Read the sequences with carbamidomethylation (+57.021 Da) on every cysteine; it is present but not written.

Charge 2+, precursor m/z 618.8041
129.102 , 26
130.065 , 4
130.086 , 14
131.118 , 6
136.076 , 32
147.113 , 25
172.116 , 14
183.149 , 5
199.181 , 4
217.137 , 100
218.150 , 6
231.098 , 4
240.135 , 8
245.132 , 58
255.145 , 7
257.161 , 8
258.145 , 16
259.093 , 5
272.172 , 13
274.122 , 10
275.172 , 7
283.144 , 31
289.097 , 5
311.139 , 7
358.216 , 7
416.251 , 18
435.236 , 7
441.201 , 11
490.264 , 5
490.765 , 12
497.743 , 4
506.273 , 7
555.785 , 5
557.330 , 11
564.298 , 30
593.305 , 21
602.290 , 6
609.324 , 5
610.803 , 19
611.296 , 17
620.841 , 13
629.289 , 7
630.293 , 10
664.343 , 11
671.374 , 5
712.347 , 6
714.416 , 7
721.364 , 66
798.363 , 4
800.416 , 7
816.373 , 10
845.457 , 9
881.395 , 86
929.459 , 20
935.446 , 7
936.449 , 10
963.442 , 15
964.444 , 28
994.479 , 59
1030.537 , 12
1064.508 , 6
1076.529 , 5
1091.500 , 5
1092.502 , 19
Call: EEVRDWFQK, probability 90%
Intensity explained: 11% | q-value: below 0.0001 | Protein match: Aldehyde oxidoreductase (SMUL_2101, A0AA86AMD8) | Stretches of unproven order: V3-D5, W6-F7
Matched peaks:
129.102 , 26 y_1-H2O
130.065 , 4 n/a
130.086 , 14 y_1-NH3
131.118 , 6 n/a
136.076 , 32 n/a
147.113 , 25 y_1
172.116 , 14 n/a
183.149 , 5 n/a
199.181 , 4 n/a
217.137 , 100 n/a
218.150 , 6 n/a
231.098 , 4 a_2
240.135 , 8 n/a
245.132 , 58 n/a
255.145 , 7 n/a
257.161 , 8 y_2-H2O
258.145 , 16 y_2-NH3
259.093 , 5 b_2
272.172 , 13 n/a
274.122 , 10 n/a
275.172 , 7 y_2
283.144 , 31 n/a
289.097 , 5 n/a
311.139 , 7 n/a
358.216 , 7 n/a
416.251 , 18 n/a
435.236 , 7 n/a
441.201 , 11 n/a
490.264 , 5 n/a
490.765 , 12 n/a
497.743 , 4 n/a
506.273 , 7 n/a
555.785 , 5 n/a
557.330 , 11 n/a
564.298 , 30 n/a
593.305 , 21 n/a
602.290 , 6 n/a
609.324 , 5 n/a
610.803 , 19 n/a
611.296 , 17 n/a
620.841 , 13 n/a
629.289 , 7 b_5
630.293 , 10 n/a
664.343 , 11 n/a
671.374 , 5 n/a
712.347 , 6 n/a
714.416 , 7 n/a
721.364 , 66 n/a
798.363 , 4 n/a
800.416 , 7 n/a
816.373 , 10 n/a
845.457 , 9 n/a
881.395 , 86 n/a
929.459 , 20 n/a
935.446 , 7 n/a
936.449 , 10 n/a
963.442 , 15 n/a
964.444 , 28 n/a
994.479 , 59 n/a
1030.537 , 12 n/a
1064.508 , 6 n/a
1076.529 , 5 n/a
1091.500 , 5 n/a
1092.502 , 19 n/a

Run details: The study covers Sulfurospirillum multivorans and Sulfurospirillum cavolei NBRC 109482. The sample: material: cells; extract: crude extract, short SDS gel cleanup. Protein cleavage by trypsin. Mass spectrometer: Orbitrap Fusion. Fragmentation method: HCD.